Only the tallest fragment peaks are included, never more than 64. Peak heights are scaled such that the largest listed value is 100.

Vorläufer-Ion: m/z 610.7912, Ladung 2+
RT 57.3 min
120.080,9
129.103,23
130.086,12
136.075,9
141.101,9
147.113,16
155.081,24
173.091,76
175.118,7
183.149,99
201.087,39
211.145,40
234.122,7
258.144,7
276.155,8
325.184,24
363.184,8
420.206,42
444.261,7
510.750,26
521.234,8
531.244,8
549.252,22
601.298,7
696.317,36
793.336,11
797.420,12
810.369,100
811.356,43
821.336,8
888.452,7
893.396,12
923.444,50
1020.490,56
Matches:
1) AEPLNFEGSEK 99%
PTMs: none
Monoisotopic mass: 1219.5721 Da
Mass error: -3.5 ppm
Cleavages seen: 9 of 10
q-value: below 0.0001
Measured neutral mass: 1219.568 Da
What each peak is: 120.080 [immonium F], 129.103 [y_1-18], 130.086 [y_1-17], 147.113 [y_1], 173.091 [a_2], 183.149 [internal-PL-28], 201.087 [b_2], 211.145 [internal-PL], 258.144 [y_2-18], 276.155 [y_2], 325.184 [internal-PLN], 363.184 [y_3], 420.206 [y_4], 510.750 [y_9^2], 531.244 [y_5-18], 549.252 [y_5], 601.298 [internal-PLNFE], 696.317 [y_6], 793.336 [y_7-17], 810.369 [y_7], 923.444 [y_8], 1020.490 [y_9]

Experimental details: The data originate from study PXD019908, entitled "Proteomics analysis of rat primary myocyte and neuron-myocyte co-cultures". The origin of the sample is Rattus norvegicus. Protein digestion was performed with trypsin. The mass spectrometer used for acquisition was Q Exactive.